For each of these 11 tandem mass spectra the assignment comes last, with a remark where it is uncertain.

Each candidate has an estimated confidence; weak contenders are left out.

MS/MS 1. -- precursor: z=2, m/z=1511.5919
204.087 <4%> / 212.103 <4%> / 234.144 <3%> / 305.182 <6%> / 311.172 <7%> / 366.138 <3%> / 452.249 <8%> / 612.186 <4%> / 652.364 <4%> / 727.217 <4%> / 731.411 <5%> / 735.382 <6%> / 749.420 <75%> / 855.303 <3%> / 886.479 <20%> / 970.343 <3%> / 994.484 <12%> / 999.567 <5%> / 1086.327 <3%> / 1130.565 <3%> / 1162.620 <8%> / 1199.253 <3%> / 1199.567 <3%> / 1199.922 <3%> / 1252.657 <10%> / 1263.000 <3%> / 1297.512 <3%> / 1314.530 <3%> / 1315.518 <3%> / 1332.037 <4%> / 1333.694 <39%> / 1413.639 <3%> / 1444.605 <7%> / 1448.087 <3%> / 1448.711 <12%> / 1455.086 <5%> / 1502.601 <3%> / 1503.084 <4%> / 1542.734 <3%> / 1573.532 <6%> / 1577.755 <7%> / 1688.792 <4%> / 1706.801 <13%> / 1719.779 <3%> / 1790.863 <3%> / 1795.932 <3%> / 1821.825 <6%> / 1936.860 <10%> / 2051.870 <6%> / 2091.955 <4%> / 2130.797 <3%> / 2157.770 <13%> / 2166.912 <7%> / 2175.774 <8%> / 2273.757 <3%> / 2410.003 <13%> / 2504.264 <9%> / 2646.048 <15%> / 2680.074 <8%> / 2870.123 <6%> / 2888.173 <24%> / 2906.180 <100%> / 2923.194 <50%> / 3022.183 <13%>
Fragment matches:
mz,ion
234.144,y2
305.182,y3
452.249,y4
652.364,y6
727.217,b7
731.411,y7-H2O
749.420,y7
886.479,y8
999.567,y9
1086.327,b10
1162.620,y10
1263.000,y22++
1297.512,y23-H3PO4++
1333.694,y12
1448.711,y13
1502.601,precursor-H2O++
1503.084,precursor-NH3++
1577.755,y14
1688.792,y15-H2O
1706.801,y15
1821.825,y16
1936.860,y17
2051.870,y18
2166.912,y19
2175.774,b20-H3PO4
2273.757,b20
2410.003,y21
3022.183,precursor
First choice: SGVSS[+79.9663]DNEDDDDEEDGNYLHPSLFASK (prob. 0.55); or SGVS[+79.9663]SDNEDDDDEEDGNYLHPSLFASK (prob. 0.25); or S[+79.9663]GVSSDNEDDDDEEDGNYLHPSLFASK (prob. 0.20)
The doubt is over which residue is modified.

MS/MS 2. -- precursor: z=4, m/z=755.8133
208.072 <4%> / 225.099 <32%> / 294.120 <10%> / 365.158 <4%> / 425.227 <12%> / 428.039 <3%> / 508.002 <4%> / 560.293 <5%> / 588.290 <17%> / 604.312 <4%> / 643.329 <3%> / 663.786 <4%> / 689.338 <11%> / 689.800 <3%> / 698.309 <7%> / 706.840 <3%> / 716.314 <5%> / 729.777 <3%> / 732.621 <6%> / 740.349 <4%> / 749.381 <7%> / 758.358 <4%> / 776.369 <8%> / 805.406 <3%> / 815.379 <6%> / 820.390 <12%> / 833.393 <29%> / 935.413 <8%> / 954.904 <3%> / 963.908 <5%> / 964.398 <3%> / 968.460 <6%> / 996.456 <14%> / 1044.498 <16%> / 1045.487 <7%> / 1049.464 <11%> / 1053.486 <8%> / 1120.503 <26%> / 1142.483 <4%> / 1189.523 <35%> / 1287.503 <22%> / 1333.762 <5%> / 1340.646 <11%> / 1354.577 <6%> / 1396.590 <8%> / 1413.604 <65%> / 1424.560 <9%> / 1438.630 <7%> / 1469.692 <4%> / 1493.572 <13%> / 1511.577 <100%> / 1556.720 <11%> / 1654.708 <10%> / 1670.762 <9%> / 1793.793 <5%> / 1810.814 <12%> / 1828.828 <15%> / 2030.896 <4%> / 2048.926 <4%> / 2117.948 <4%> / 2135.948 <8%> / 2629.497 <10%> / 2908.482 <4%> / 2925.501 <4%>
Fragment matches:
mz,ion
425.227,b4
560.293,a5
588.290,b5
689.338,b6
749.381,y6
758.358,b7-H2O
776.369,b7
815.379,b8-H2O
833.393,b8
963.908,y17-H3PO4++
968.460,a9
996.456,b9
1044.498,y9-H3PO4
1053.486,b10
1142.483,y9
1438.630,y12-H3PO4
1654.708,y14-H3PO4
First choice: RGPNYTSGYGTNSELS[+79.9663]NPS[+79.9663]ETESERK (prob. 0.60); or RGPNYTSGYGTNS[+79.9663]ELSNPS[+79.9663]ETESERK (prob. 0.15)
The doubt is over which residue is modified.

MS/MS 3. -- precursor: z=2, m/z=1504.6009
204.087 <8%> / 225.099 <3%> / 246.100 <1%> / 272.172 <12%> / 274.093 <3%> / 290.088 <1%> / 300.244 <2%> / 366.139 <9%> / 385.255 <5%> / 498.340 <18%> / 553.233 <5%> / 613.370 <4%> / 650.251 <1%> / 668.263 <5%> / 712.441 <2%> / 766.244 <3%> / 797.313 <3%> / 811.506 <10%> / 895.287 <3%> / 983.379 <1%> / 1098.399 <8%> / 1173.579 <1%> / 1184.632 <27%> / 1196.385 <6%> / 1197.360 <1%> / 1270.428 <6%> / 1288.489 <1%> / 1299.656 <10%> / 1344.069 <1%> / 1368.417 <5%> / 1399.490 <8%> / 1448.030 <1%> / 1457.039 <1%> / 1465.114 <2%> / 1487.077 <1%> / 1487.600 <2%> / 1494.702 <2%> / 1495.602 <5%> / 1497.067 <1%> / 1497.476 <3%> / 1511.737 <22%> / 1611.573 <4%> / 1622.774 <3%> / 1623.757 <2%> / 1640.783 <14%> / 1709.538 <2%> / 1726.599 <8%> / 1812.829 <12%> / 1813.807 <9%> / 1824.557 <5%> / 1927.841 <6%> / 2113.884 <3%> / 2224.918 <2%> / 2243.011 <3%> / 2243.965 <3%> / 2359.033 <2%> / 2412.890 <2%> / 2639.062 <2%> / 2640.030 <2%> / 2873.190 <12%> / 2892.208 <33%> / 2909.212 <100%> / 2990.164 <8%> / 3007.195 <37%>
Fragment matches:
mz,ion
225.099,b2
272.172,y2
385.255,y3
498.340,y4
553.233,b6-H3PO4
613.370,y5
668.263,b7-H3PO4
712.441,y6
766.244,b7
797.313,b8-H3PO4
811.506,y7
895.287,b8
983.379,b10-H3PO4
1098.399,b11-H3PO4
1184.632,y11
1196.385,b11
1270.428,b13-H3PO4
1299.656,y12
1368.417,b13
1399.490,b14-H3PO4
1494.702,y14-NH3
1495.602,precursor-H2O++
1497.476,b14
1511.737,y14
1611.573,b16-H3PO4
1622.774,y15-H2O
1623.757,y15-NH3
1640.783,y15
1709.538,b16
1726.599,b17-H3PO4
1812.829,y17
1824.557,b17
1927.841,y18
2224.918,y21-H2O
2412.890,b24-H3PO4
2639.062,b26-H3PO4
First choice: HSTS[+79.9663]GTDEGEDGDEPDDGSNDVVDLLPR (prob. 0.40); or HST[+79.9663]SGTDEGEDGDEPDDGSNDVVDLLPR (prob. 0.25); or HSTSGT[+79.9663]DEGEDGDEPDDGSNDVVDLLPR (prob. 0.25)
The doubt is over which residue is modified.

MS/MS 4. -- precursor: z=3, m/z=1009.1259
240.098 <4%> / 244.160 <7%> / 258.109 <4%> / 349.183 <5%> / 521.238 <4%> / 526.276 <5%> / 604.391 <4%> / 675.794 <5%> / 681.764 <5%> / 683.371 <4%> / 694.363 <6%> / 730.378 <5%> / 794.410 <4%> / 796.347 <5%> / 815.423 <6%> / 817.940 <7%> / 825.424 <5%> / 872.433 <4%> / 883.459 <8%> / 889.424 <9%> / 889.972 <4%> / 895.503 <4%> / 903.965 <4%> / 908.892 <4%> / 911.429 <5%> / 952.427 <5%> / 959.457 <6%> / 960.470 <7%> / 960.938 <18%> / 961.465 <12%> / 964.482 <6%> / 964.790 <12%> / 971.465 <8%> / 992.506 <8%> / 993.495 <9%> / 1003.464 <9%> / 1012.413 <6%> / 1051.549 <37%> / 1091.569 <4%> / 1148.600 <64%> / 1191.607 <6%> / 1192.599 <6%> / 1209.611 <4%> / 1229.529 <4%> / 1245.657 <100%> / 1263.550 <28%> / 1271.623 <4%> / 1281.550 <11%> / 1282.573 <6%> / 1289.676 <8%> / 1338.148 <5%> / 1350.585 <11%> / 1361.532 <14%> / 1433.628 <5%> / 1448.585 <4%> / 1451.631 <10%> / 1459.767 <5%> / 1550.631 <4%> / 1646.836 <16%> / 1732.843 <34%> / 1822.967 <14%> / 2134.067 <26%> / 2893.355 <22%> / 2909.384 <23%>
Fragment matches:
mz,ion
240.098,b2-H2O
258.109,b2
349.183,y3
521.238,y5
675.794,y14-H3PO4++
694.363,b13-H2O++
730.378,b14-NH3++
794.410,b7-NH3
796.347,y8
872.433,b17-H3PO4++
908.892,y18++
1003.464,precursor-NH3+++
1012.413,y10
1191.607,b11-H2O
1192.599,b11-NH3
1209.611,b11
1263.550,y13-H2O
1271.623,y26-H3PO4++
1281.550,y13
1350.585,y14-H3PO4
1451.631,y15-H3PO4
1459.767,b14-NH3
1646.836,b16-H3PO4
First choice: QEKPAEKPAETPVATS[+79.9663]PTATDSTSGDSSR (prob. 0.45); or QEKPAEKPAETPVATSPT[+79.9663]ATDSTSGDSSR (prob. 0.40); or QEKPAEKPAETPVATSPTAT[+79.9663]DSTSGDSSR (prob. 0.05)
The doubt is over which residue is modified.

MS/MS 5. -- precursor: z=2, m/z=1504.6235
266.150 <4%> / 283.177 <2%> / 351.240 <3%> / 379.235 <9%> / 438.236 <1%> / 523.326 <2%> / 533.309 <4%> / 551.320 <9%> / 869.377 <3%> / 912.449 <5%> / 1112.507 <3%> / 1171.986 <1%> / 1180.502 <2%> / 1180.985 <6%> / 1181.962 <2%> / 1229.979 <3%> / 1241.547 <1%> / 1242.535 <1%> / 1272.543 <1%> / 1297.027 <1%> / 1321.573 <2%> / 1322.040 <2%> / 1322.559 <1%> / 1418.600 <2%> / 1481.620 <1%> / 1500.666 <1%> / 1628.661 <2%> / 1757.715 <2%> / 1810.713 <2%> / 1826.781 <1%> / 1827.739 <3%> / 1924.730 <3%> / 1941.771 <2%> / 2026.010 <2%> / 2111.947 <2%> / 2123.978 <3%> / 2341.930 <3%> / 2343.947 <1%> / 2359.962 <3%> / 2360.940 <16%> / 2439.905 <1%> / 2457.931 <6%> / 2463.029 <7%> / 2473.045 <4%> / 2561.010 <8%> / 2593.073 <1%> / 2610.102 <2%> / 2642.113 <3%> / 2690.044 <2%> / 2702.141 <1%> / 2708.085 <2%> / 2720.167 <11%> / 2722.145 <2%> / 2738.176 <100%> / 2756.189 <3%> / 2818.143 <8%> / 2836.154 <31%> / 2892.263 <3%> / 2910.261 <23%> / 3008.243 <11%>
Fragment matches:
mz,ion
266.150,internal-APP
379.235,internal-PPAL
438.236,b5
523.326,a6
533.309,b6-H2O
551.320,b6
869.377,y7
1112.507,y9
1241.547,y10
1272.543,y22-H3PO4++
1418.600,y24++
1481.620,y12-H2O
1628.661,y13
1757.715,y14
1924.730,y15
1941.771,y16-H3PO4
2359.962,y20-H3PO4
2439.905,y20-H2O
2457.931,y20
2473.045,y21-H3PO4
2738.176,y24-H3PO4
2818.143,y24-H2O
2836.154,y24
3008.243,precursor
First choice: TAPPALPTGYDS[+79.9663]EEEEESRPMSYDEK (prob. 0.85); or TAPPALPT[+79.9663]GYDSEEEEESRPMSYDEK (prob. 0.05)
The doubt is over which residue is modified.

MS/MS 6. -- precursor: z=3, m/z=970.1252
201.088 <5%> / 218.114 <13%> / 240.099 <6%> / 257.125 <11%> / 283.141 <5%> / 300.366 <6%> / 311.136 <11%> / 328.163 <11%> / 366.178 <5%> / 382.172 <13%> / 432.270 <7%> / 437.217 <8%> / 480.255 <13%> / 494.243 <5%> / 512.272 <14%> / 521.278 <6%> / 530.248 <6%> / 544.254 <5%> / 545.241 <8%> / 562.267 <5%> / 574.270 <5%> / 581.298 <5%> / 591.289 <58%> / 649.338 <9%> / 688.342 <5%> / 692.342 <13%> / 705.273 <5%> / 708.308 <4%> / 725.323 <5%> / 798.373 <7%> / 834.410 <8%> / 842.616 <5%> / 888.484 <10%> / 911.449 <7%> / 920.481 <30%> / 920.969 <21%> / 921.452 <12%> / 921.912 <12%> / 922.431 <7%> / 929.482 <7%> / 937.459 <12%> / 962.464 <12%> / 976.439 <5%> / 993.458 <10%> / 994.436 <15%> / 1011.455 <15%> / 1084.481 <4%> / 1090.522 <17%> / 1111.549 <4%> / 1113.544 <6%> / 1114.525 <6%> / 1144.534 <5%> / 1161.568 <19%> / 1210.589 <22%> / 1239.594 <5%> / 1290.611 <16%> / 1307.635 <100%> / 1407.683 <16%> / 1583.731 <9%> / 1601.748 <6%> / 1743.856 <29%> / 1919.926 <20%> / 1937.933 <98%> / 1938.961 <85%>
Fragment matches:
mz,ion
201.088,y2-NH3
218.114,y2
240.099,b2-NH3
257.125,b2
283.141,internal-GPQ
311.136,b3-NH3
328.163,b3
366.178,internal-PGPGG
382.172,b4-NH3
437.217,internal-PGGPQ
544.254,b5-H2O
545.241,b5-NH3
562.267,b5
649.338,internal-PPPTQQ
708.308,b6-NH3
725.323,b6
993.458,b9-H2O
994.436,b9-NH3
1011.455,b9
1113.544,y10
1210.589,y11
1290.611,y12-NH3
1307.635,y12
1583.731,b16-H2O
1601.748,b16
1743.856,y17
First choice: QQAAYYGQTPGPGGPQPPPTQQGQQQAQ (prob. 0.90)

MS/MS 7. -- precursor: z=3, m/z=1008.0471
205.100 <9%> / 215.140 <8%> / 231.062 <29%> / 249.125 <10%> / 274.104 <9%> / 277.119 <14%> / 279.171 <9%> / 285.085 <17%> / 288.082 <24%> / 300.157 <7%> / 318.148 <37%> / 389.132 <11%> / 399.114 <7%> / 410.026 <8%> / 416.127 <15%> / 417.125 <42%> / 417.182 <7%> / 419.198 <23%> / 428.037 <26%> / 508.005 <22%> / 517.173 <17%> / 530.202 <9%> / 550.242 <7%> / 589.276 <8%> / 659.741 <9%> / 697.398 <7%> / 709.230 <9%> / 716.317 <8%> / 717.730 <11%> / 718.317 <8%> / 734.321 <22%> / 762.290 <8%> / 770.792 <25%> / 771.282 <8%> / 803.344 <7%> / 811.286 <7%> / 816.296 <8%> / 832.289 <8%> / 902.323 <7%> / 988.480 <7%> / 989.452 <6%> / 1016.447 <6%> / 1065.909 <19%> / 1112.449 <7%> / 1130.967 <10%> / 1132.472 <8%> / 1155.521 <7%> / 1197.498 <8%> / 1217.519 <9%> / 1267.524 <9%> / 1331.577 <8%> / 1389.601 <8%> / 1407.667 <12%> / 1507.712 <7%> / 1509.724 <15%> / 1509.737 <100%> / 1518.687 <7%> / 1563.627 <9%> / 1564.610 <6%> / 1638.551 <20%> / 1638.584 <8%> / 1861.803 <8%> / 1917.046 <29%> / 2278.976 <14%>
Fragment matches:
mz,ion
231.062,b2
285.085,y2
288.082,b3
300.157,internal-GEL
318.148,y3-H3PO4
389.132,a4
399.114,b4-H2O
416.127,y3
417.125,b4
417.182,internal-PSMT
419.198,y4-H3PO4
517.173,y4
530.202,b5
550.242,y5-H3PO4
734.321,y7-H3PO4
832.289,y7
1155.521,b11
1389.601,b13
First choice: DDGELGGNFLHSFQNDNYS[+79.9663]PSMTMS[+79.9663]V (prob. 0.65); or DDGELGGNFLHSFQNDNY[+79.9663]SPSMTMS[+79.9663]V (prob. 0.20)
The doubt is over which residue is modified.

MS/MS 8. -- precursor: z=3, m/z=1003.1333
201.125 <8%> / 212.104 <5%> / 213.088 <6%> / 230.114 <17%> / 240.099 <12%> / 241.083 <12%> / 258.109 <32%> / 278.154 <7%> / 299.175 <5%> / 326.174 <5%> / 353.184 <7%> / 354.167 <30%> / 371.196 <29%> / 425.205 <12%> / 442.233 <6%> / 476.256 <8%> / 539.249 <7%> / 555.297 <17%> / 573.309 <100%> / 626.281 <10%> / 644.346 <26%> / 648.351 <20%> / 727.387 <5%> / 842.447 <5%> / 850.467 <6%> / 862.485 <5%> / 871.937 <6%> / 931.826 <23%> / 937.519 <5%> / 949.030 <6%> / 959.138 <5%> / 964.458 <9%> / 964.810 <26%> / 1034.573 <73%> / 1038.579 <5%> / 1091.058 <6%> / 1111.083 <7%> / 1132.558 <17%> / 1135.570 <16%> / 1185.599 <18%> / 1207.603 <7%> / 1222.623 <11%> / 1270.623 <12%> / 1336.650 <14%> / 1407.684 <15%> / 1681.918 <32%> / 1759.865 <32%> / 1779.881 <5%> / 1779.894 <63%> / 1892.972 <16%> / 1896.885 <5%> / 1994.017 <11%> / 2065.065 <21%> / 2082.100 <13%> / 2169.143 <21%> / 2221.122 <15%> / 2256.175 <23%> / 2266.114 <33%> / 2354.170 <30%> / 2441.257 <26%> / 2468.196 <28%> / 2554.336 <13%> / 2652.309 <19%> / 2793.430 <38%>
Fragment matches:
mz,ion
213.088,internal-PD
230.114,a2
240.099,b2-H2O
241.083,b2-NH3
258.109,b2
278.154,y2
299.175,internal-LAN
326.174,internal-LPD
353.184,b3-H2O
354.167,b3-NH3
371.196,b3
425.205,b4-NH3
442.233,b4
476.256,y4
539.249,b5-NH3
555.297,y5-H2O
573.309,y5
626.281,b6-NH3
644.346,y6
727.387,y7-H3PO4
937.519,y9-H3PO4
1034.573,y10-H3PO4
1132.558,y10
1779.881,y16-H3PO4
1892.972,y17-H3PO4
1994.017,y18-H3PO4
2065.065,y19-H3PO4
2266.114,b21-H3PO4
2354.170,y22-H3PO4
2468.196,y23-H3PO4
2652.309,y25-H3PO4
First choice: QELANSSDATLPDRPLS[+79.9663]PPLT[+79.9663]APPTMK (prob. 0.90); or QELANSSDAT[+79.9663]LPDRPLSPPLT[+79.9663]APPTMK (prob. 0.05)
The doubt is over which residue is modified.

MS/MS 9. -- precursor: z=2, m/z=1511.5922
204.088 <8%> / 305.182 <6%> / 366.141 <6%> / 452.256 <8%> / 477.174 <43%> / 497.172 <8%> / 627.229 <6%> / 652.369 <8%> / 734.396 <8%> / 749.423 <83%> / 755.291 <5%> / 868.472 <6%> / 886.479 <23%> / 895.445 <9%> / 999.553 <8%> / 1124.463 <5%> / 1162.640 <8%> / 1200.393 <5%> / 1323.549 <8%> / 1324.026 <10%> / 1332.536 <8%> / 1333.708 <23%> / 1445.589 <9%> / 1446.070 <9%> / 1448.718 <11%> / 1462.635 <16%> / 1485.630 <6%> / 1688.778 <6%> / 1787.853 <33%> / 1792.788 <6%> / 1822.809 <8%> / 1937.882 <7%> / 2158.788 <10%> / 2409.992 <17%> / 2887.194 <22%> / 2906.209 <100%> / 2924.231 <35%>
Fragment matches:
mz,ion
305.182,y3
452.256,y4
652.369,y6
749.423,y7
868.472,y8-H2O
886.479,y8
999.553,y9
1162.640,y10
1333.708,y12
1448.718,y13
1688.778,y15-H2O
2409.992,y21
First choice: SGVS[+79.9663]SDNEDDDDEEDGNYLHPSLFASK (prob. 0.35); or S[+79.9663]GVSSDNEDDDDEEDGNYLHPSLFASK (prob. 0.35); or SGVSS[+79.9663]DNEDDDDEEDGNYLHPSLFASK (prob. 0.20)
The doubt is over which residue is modified.

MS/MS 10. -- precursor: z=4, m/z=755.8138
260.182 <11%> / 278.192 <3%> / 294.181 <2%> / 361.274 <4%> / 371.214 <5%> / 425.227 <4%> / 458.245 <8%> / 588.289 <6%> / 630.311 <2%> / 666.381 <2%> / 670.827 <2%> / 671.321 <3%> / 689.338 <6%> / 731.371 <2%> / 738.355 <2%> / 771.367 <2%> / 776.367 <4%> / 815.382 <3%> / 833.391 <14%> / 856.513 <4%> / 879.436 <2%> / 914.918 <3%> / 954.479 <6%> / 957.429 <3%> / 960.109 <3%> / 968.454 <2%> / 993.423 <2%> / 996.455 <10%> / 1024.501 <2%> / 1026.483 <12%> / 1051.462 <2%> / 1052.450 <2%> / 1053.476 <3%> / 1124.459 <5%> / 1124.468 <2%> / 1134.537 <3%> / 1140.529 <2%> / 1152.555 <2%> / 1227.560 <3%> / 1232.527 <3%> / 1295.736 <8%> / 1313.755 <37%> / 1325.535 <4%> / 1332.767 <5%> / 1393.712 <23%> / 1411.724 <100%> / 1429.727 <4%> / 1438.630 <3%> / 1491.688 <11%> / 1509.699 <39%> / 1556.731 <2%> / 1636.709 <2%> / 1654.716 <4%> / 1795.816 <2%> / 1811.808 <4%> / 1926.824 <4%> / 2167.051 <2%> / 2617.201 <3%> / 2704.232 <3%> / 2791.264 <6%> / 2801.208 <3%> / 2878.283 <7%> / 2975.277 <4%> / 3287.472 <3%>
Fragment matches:
mz,ion
425.227,b4
588.289,b5
671.321,b6-H2O
689.338,b6
731.371,y6-H3PO4
776.367,b7
815.382,b8-H2O
833.391,b8
968.454,a9
996.455,b9
1053.476,b10
1124.459,y9-H3PO4
1325.535,y11-H3PO4
1438.630,y12-H3PO4
1926.824,y17-H3PO4
First choice: RGPNYTSGYGTNSELSNPS[+79.9663]ETES[+79.9663]ERK (prob. 0.35); or RGPNYTSGYGTNSELS[+79.9663]NPSETES[+79.9663]ERK (prob. 0.20); or RGPNYTSGYGTNSELSNPS[+79.9663]ET[+79.9663]ESERK (prob. 0.15); or RGPNYTSGYGTNSELS[+79.9663]NPSET[+79.9663]ESERK (prob. 0.10)
The doubt is over which residue is modified.

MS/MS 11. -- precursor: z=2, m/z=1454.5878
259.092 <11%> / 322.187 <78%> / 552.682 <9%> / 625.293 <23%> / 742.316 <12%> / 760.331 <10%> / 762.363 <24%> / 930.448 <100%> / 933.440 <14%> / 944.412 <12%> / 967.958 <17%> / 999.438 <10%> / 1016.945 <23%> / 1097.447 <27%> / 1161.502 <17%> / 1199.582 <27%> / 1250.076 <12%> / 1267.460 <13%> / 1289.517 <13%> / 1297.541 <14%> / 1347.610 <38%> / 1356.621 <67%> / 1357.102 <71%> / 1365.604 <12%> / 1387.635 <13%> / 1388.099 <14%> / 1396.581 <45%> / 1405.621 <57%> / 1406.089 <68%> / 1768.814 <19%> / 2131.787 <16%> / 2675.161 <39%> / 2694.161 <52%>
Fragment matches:
mz,ion
322.187,y2
625.293,y5
762.363,y6
930.448,y8
944.412,b10-H3PO4
1016.945,y18-H3PO4++
1097.447,y9
1199.582,y11-H3PO4
1267.460,b12
1297.541,y11
1405.621,precursor-H3PO4++
1768.814,y16-H3PO4
First choice: VDSSTNSSPS[+79.9663]PQQSESLS[+79.9663]PAHTSDFR (prob. 0.80)

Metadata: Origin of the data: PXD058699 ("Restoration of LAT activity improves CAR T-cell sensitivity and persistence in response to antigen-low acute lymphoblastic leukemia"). The sample under study is from Homo sapiens. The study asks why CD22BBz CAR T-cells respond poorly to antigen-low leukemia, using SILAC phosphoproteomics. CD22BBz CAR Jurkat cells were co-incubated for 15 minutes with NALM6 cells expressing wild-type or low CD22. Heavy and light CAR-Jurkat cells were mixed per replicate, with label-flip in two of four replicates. Digested with trypsin. The mass spectrometer was Q Exactive HF-X. Charge deconvolution was applied to those fragments whose charge was readable.